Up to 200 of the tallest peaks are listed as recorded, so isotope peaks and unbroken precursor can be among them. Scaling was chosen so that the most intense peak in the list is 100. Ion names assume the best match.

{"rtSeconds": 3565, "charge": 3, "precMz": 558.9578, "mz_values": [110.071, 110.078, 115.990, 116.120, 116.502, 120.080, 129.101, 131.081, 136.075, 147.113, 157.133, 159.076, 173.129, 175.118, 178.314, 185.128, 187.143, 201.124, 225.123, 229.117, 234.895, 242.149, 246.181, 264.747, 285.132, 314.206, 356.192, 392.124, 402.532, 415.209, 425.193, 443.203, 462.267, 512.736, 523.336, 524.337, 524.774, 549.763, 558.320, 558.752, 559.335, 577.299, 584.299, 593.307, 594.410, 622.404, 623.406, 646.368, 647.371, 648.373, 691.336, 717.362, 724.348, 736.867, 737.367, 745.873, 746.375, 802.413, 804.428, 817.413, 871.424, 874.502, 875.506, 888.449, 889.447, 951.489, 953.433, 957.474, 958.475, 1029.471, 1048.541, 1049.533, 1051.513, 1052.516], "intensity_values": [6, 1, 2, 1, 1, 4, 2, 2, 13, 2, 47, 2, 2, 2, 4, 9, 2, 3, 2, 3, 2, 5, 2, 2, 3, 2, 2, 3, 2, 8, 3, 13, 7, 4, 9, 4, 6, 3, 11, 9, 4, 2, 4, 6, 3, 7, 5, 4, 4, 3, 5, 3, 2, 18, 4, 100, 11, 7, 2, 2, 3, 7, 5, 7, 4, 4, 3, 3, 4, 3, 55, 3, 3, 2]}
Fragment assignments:
110.07 → imm H
120.08 → imm F
131.08 → int(GT-CO)
157.13 → a2+
159.08 → int(GT)
175.12 → y1+
185.13 → b2+
242.15 → b3+
285.13 → int(FH)
443.20 → int(GTFH)
462.27 → y4+
524.77 → y9++
577.30 → y5+
584.30 → y10-H2O++
593.31 → y10++
691.34 → y6+
717.36 → y12++
736.87 → y13-H2O++
737.37 → y13-H2O++ 13C
745.87 → y13++
746.38 → y13++ 13C
802.41 → y14++
804.43 → y7+
951.49 → y8+
1048.54 → y9+
Proposed peptide: AIGTFHPFINDTSVR (0.99)
Modifications: none
Calculated monoisotopic mass: 1673.8526 Da
Backbone bonds with an ion: 11 of 14
Neutral mass: 1673.852 Da
Peptide ends: one end was not made by the enzyme
Order not fixed by the main ion series: T4-F5, T12-V14

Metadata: Organisms in this study: Yarrowia lipolytica and Rhodotorula toruloides. Protein cleavage by trypsin. Fragmentation mode: HCD.